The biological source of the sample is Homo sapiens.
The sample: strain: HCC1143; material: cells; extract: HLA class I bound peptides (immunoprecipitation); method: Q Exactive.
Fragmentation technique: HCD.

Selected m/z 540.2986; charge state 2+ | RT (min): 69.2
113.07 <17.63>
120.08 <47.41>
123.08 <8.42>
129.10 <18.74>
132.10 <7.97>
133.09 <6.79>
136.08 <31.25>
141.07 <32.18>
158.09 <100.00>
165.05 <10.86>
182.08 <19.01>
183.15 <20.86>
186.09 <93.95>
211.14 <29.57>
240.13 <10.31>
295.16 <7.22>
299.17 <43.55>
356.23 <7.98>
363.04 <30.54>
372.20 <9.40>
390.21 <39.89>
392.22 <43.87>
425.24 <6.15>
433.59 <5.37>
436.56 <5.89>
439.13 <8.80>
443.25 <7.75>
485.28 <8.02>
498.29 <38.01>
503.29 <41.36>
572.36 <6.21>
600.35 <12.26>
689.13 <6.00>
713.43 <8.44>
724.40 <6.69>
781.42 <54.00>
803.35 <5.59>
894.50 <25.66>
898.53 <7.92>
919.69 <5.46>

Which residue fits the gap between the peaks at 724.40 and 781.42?
The spacing comes out at 57.02. That corresponds to glycine (G), residue mass 57.02.

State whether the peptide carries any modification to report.
No, none.

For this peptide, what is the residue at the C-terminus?
Tyrosine, written Y.

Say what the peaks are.
- y1 +Y, 182.08
- y2 +L, 295.16
- y3 +P, 392.22
- y6 +GKF, 724.40
- y7 +G, 781.42
- y8 +I, 894.50
- b2 +NA, 186.09
- b3 +I, 299.17
- b9, 898.53
- a2, 158.09
- internal PL-CO, 183.15
- internal PL, 211.14
- internal IGGK, 356.23
- internal GGKF, 390.21
- imm F, 120.08
- imm Y, 136.08

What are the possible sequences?
NAIGGKFPLY, very high

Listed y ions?
y1, y2, y3, y6, y7 and y8.

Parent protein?
Inter-alpha-trypsin inhibitor heavy chain H3 (ITIH3, Q06033), residues 414 to 423.

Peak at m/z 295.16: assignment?
The peak at m/z 295.16 belongs to y2, i.e. the last 2 residues (LY), charge 1+.